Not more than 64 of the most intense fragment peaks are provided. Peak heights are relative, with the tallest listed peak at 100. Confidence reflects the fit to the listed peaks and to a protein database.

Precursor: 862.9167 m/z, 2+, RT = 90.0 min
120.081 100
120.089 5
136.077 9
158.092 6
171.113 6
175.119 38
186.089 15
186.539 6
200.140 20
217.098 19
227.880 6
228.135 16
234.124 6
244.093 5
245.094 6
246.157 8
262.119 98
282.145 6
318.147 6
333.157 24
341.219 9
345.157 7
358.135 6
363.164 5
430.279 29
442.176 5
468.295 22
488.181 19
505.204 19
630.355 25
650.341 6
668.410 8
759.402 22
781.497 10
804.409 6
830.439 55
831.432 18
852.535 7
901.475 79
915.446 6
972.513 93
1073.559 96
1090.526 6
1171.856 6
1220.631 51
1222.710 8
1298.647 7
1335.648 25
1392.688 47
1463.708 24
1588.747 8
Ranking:
1. FNAGDFTAAAEAEALAR (99%)
Molecular formula: C75H113N21O26
Calculated monoisotopic mass: 1723.8166 Da
Error: +1.3 ppm
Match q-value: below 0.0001
Species: Paracoccus denitrificans
Neutral mass: 1723.819 Da
Stretches of unproven order: F1-N2, A12-E13, A14-L15
Matched peaks: 120.081 is imm F | 158.092 is y1-NH3+ | 175.119 is y1+ | 186.089 is internal NA | 234.124 is a2+ | 244.093 is internal AGD | 245.094 is b2-NH3+ | 246.157 is y2+ | 262.119 is b2+ | 333.157 is b3+ | 358.135 is internal NAGD | 430.279 is y4+ | 488.181 is b5-NH3+ | 505.204 is b5+ | 630.355 is y6+ | 759.402 is y7+ | 830.439 is y8+ | 901.475 is y9+ | 972.513 is y10+ | 1073.559 is y11+ | 1220.631 is y12+ | 1335.648 is y13+ | 1392.688 is y14+ | 1463.708 is y15+

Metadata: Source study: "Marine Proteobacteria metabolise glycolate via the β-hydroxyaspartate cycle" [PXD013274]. In terms of species, the sample is from Paracoccus denitrificans PD1222. Recorded for this sample: strain: PD1222; material: cells; time: mid-exponential phase; extract: SDS lysate, tryptic peptides (SP3). The protease used was trypsin. For these measurements the instrument was Q Exactive.